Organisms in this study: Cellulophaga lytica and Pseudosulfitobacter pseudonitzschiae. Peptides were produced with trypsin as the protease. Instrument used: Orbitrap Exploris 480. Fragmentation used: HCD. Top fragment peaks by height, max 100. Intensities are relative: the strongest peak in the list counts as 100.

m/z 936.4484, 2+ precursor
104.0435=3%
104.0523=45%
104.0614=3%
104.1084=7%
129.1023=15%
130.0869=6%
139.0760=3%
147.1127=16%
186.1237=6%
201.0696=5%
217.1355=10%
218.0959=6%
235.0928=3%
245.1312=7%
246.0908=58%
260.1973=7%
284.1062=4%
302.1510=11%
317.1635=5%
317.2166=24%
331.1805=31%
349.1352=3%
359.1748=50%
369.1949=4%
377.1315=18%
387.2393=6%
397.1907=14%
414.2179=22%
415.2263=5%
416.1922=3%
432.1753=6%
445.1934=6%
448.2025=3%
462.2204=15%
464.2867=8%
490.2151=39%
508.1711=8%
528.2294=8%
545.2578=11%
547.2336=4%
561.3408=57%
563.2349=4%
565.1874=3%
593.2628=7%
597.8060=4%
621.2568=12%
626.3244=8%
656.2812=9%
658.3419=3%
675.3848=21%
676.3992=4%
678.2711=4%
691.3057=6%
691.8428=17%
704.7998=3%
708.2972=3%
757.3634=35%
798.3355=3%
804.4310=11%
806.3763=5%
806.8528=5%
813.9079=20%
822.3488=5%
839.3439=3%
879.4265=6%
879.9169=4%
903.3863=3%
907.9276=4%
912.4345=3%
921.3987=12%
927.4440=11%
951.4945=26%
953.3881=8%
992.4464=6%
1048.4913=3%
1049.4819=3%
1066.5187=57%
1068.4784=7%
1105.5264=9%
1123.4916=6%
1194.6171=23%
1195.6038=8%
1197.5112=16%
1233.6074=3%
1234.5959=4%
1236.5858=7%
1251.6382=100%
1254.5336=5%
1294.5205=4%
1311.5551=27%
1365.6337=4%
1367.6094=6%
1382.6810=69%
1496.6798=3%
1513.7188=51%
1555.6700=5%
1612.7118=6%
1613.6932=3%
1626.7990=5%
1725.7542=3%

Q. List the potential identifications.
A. GGMIMMGKDFENPFGIK (secure)

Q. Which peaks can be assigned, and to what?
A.
  104.0523 Imm-M
  129.1023 y1-H2O
  130.0869 y1-NH3
  147.1127 y1
  186.1237 internal GK
  217.1355 internal MI-CO
  218.0959 a3
  245.1312 internal MI
  246.0908 b3
  260.1973 y2
  302.1510 internal GMI
  317.1635 internal MGK
  317.2166 y3
  331.1805 a4
  359.1748 b4
  416.1922 internal NPFG
  448.2025 internal MMGK
  462.2204 a5
  464.2867 y4
  490.2151 b5
  561.3408 y5
  593.2628 a6
  597.8060 y10^2+
  621.2568 b6
  626.3244 y11^2+
  656.2812 b12^2+
  675.3848 y6
  678.2711 b7
  691.8428 y12^2+
  704.7998 b13^2+
  757.3634 y13^2+
  798.3355 b15-NH3^2+
  804.4310 y7
  806.3763 b8
  806.8528 b15^2+
  813.9079 y14^2+
  879.4265 y15^2+
  903.3863 b9-H2O
  907.9276 y16^2+
  921.3987 b9
  927.4440 p-H2O^2+
  951.4945 y8
  1066.5187 y9
  1068.4784 b10
  1194.6171 y10
  1197.5112 b11
  1251.6382 y11
  1294.5205 b12-NH3
  1311.5551 b12
  1382.6810 y12
  1496.6798 y13-NH3
  1513.7188 y13
  1555.6700 b14
  1612.7118 b15
  1626.7990 y14

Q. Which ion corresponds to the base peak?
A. mz=1251.6382; ion=y11; description=the last 11 residues (GKDFENPFGIK), charge 1+

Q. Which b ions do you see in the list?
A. b3, b4, b5, b6, b7, b8, b9, b10, b11, b12, b13, b14 and b15.